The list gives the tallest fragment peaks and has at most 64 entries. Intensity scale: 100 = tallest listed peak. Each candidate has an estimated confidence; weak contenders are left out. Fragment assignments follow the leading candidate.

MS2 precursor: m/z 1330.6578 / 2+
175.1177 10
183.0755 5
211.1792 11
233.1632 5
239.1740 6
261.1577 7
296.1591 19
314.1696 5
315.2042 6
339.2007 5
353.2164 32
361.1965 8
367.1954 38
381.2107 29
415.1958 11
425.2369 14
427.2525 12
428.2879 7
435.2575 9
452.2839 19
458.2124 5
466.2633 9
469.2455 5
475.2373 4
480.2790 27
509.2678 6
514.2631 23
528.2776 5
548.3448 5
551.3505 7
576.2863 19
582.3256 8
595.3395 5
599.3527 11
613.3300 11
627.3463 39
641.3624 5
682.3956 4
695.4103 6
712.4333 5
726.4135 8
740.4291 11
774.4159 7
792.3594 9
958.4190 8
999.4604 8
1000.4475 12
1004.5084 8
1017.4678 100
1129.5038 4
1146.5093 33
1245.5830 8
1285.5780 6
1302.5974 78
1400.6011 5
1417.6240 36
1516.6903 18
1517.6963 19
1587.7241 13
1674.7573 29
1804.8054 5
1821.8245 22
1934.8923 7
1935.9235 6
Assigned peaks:
* 175.1177 = y1
* 233.1632 = int(FL-28)
* 261.1577 = int(FL)
* 339.2007 = a4
* 361.1965 = y2
* 367.1954 = b4
* 381.2107 = int(LD[-18.0106]GL)
* 452.2839 = a5
* 458.2124 = y3-17
* 475.2373 = y3
* 480.2790 = b5
* 576.2863 = y4
* 726.4135 = b7
* 792.3594 = y6
* 999.4604 = y8-18
* 1000.4475 = y8-17
* 1017.4678 = y8
* 1146.5093 = y9
* 1245.5830 = y10
* 1285.5780 = y11-17
* 1302.5974 = y11
* 1400.6011 = y12-17
* 1417.6240 = y12
* 1516.6903 = y13
* 1517.6963 = y13 isotope
* 1587.7241 = y14
* 1674.7573 = y15
* 1804.8054 = y16-17
* 1821.8245 = y16
Peptide: VLD[-18.0106]GLVFLFSAVDGVEPQSETNWR
Certainty: 85%
Bond coverage: 17 of 23
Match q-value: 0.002
From protein: Elongation factor G (fusA, A5FMY3)
Location: 109-132
Taxon: Flavobacterium johnsoniae
Stretches of unproven order: V1-G4, V6-F7, P17-Q18, S19-E20

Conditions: Organism(s): Flavobacterium johnsoniae UW101. The proteins were cleaved with trypsin. Instrument used: Orbitrap Fusion Lumos.